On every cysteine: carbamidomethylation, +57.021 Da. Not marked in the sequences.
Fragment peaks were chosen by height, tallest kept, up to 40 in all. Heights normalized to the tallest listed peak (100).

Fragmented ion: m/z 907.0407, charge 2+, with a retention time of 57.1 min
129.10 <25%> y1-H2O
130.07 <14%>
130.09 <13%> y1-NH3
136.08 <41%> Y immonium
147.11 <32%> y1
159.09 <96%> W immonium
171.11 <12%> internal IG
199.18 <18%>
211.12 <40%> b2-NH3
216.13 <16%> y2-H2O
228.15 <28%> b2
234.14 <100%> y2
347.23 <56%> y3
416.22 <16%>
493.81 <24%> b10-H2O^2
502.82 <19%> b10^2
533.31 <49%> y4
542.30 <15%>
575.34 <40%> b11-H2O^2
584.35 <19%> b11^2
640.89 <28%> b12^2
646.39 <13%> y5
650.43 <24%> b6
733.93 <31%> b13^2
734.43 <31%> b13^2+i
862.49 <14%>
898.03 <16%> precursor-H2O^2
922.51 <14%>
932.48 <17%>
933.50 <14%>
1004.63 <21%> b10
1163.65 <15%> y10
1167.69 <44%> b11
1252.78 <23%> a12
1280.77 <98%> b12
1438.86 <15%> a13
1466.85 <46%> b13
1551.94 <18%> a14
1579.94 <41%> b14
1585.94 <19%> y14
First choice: ARPVLIGPVTYLWLSK, probability 99%
Molecular formula: C88H141N21O20
Error: +0.4 ppm
Intensity explained: 90%
Bond coverage: 8 of 15
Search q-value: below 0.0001
Protein: 5-methyltetrahydropteroyltriglutamate--homocysteine methyltransferase (metE, Q0K0V6)
Protein positions: 152-167

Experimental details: Organism(s): Cupriavidus necator H16. Conditions of this sample: strain: H16 (DSM 428); genome: GCA_000009285.2; material: whole cells; setting: chemostat steady state; medium: minimal medium, ammonium limitation (fructose carbon source); dilution rate: 0.20 per hour. Digest: trypsin. Which instrument and fragmentation? Q Exactive HF and HCD.